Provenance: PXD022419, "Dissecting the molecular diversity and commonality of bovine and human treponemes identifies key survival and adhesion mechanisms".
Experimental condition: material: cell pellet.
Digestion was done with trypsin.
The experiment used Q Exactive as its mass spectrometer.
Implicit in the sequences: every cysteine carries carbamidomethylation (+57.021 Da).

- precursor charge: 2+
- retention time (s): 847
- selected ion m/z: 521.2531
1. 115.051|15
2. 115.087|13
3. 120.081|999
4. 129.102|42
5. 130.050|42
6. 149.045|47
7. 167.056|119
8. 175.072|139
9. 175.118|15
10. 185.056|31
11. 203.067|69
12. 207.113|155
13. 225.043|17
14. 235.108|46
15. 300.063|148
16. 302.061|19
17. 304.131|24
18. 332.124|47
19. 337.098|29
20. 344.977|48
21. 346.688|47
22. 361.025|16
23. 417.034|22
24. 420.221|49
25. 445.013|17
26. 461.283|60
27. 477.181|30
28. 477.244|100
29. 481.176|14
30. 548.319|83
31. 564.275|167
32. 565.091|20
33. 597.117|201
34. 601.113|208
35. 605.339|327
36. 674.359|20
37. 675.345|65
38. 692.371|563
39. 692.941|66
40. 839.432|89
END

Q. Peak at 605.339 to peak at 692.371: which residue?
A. The gap equals 87.032 and corresponds to serine (S), which has a residue mass of 87.032.

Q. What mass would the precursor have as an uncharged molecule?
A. Evaluating 2 × (m/z − 1.00728) gives 1040.492 Da.

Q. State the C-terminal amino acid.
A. Lysine (K)

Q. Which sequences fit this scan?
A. DSFSGSGTRK
Assignment confidence: 0.99

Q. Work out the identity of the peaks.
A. 120.081 -> imm. F | 692.371 -> y7 | 605.339 -> y6 | 207.113 -> internal-SF-CO | 175.072 -> a2 | 839.432 -> y8 | 548.319 -> y5 | 203.067 -> b2 | 675.345 -> y7-NH3 | 461.283 -> y4 | 420.221 -> y8^2 | 346.688 -> y7^2 | 332.124 -> b3-H2O | 235.108 -> internal-SF | 129.102 -> y1-H2O | 185.056 -> b2-H2O | 674.359 -> y7-H2O

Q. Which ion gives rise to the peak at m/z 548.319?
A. The ion y5 gives the peak at m/z 548.319; it corresponds to the last 5 residues (SGTRK), charge 1+.

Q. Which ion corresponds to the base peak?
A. The identity of the m/z 120.081 peak is imm. F: the immonium ion of phenylalanine.